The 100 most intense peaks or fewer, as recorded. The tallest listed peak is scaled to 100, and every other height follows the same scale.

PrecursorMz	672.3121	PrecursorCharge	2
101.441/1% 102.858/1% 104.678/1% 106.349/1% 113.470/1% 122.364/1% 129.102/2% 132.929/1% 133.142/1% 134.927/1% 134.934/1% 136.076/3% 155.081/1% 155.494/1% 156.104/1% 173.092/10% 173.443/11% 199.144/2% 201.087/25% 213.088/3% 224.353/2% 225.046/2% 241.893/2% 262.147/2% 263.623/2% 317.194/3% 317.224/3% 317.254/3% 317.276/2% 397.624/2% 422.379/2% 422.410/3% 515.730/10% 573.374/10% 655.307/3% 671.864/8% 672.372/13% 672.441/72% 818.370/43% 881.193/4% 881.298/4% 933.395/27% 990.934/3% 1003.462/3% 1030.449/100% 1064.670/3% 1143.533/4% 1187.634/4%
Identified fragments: 655.307 is y5, 818.370 is y6, 933.395 is y7, 1030.449 is y8, 515.730 is y8(2+), 1143.533 is y9, 201.087 is b2, 173.092 is a2, 213.088 is internal PD, 136.076 is Imm-Y
Putative peptide: AEIPDYTRESY
Confidence in the match: 99%
Molecular formula: C59H86N14O22
Error: +4.1 ppm
Protein: Kelch-like protein 23 (KLHL23, Q8NBE8)
Measured neutral mass: 1342.610 Da

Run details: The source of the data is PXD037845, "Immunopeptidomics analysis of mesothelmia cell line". Origin (species): Homo sapiens. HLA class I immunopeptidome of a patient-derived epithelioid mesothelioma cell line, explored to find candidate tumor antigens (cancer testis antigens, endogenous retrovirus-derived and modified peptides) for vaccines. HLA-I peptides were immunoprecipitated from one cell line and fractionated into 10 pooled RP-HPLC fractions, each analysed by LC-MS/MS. Enzyme: none (no digestion step). Spectrometer: Orbitrap Fusion.